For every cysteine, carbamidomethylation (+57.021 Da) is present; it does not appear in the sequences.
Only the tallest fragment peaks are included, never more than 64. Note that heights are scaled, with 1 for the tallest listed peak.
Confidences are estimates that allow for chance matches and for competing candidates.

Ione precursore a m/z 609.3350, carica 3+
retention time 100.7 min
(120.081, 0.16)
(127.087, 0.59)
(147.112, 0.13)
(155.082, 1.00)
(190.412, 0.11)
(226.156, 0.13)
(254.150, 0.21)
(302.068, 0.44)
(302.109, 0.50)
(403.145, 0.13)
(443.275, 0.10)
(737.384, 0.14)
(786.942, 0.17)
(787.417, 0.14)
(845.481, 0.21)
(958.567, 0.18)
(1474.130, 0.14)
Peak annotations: b2 = 155.08, a2 = 127.09, b3 = 254.15, y7 = 845.48, y8 = 958.57, y14++ = 786.94, y13++ = 737.38, int DTDA = 403.15, a3 = 226.16, y1 = 147.11
Proposed sequence: GPVVDTDALIEALEQKK - 90%
Calculated monoisotopic mass: 1824.9833 Da; Matched intensity: 64%; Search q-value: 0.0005; Protein: Lactate dehydrogenase (BSQ49_02390, A0A3Q8CBB8); Species: Liquorilactobacillus hordei

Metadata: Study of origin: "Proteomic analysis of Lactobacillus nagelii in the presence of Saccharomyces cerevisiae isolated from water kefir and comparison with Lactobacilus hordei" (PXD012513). Sample conditions: organism: Liquorilactobacillus hordei; strain: TMW 1.1822; material: whole culture cells; treatment: none (single culture); time: 10 hour; medium: water kefir medium. The peptides result from digestion with trypsin. Run on Q Exactive HF, fragmented with HCD.